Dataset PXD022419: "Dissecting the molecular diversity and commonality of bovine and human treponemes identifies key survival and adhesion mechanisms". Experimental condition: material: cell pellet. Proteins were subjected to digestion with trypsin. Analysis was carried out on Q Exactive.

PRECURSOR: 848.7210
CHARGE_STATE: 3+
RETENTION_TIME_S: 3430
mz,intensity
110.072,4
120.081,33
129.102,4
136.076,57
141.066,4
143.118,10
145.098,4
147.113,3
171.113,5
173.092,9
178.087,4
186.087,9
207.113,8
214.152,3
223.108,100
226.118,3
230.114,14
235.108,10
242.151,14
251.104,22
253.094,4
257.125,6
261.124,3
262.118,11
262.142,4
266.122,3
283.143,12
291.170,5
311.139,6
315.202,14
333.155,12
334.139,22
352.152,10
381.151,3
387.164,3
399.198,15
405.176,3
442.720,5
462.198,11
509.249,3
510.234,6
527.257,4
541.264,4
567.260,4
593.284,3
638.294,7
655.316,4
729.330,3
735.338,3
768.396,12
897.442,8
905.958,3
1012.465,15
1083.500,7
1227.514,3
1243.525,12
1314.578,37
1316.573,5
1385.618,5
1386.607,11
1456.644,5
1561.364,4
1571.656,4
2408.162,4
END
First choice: SYTAGIAYFNAAAC[Carbamidomethyl]ADELQQHDK (99%)
Modifications: carbamidomethylation on C14; Formula: C110H162N30O38S; Mass error: +1.0 ppm; Share of listed intensity explained: 85%; Protein: Tetratricopeptide repeat-like domain-containing protein (HMPREF9195_00139, A0AA87NU22); Residues: 134-156
What each peak is: 110.072 imm(H), 120.081 imm(F), 129.102 y1-H2O, 136.076 imm(Y), 143.118 int GI-CO, 145.098 int TA-CO, 147.113 y1, 171.113 int GI, 173.092 int TA, 186.087 int NA, 207.113 int AY-CO, 223.108 a2, 230.114 int TAG, 235.108 int AY, 242.151 int LQ, 251.104 b2, 253.094 int HD, 257.125 int QQ, 262.118 int FN, 262.142 y2, 283.143 int YF-CO, 311.139 int YF, 333.155 int FNA, 334.139 b3-H2O, 352.152 b3, 381.151 int QHD, 399.198 y3, 405.176 b4-H2O, 462.198 b5-H2O, 509.249 y4-H2O, 510.234 y4-NH3, 527.257 y4, 593.284 b6, 638.294 y5-NH3, 655.316 y5, 768.396 y6, 897.442 y7, 1012.465 y8, 1083.500 y9, 1243.525 y10, 1314.578 y11, 1385.618 y12, 1456.644 y13